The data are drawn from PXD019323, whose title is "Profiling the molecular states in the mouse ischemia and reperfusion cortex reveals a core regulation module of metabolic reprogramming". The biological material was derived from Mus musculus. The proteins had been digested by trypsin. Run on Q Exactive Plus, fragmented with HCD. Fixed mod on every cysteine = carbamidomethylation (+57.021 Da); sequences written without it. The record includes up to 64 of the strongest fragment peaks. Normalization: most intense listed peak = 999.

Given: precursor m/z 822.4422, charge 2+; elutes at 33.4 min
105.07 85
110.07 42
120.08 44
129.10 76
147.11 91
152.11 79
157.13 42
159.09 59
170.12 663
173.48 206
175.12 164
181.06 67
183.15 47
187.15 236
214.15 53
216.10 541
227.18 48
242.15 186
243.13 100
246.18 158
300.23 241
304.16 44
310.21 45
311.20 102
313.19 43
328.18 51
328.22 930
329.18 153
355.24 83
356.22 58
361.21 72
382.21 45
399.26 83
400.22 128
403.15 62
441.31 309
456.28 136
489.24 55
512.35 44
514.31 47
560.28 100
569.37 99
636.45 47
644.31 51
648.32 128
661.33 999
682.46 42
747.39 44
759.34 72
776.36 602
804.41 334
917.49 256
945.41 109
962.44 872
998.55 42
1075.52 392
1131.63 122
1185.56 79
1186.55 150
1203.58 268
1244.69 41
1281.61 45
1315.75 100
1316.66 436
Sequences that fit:
1. IK[+86.0368]LQIWDTAGQER, high, 90%
Mods: hydroxyisobutyrylation on K2
Elemental formula: C73H118N20O23
Calculated mass: 1642.8679 Da
Mass error: +1.2 ppm
Intensity explained: 59%
Bonds covered: 10 of 12
Stretches of unproven order: I1-K2, G10-Q11
Peak labels:
m/z 159.09: Imm-W
m/z 175.12: y1
m/z 214.15: int. LQ-CO
m/z 242.15: int. LQ
m/z 300.23: a2
m/z 304.16: y2
m/z 310.21: b2-H2O
m/z 311.20: b2-NH3
m/z 328.22: b2
m/z 355.24: int. LQI
m/z 441.31: b3
m/z 456.28: int. K[+86.0368]LQ
m/z 489.24: y4
m/z 560.28: y5
m/z 569.37: b4
m/z 644.31: y6-NH3
m/z 661.33: y6
m/z 759.34: y7-NH3
m/z 776.36: y7
m/z 945.41: y8-NH3
m/z 962.44: y8
m/z 1075.52: y9
m/z 1186.55: y10-NH3
m/z 1203.58: y10
m/z 1316.66: y11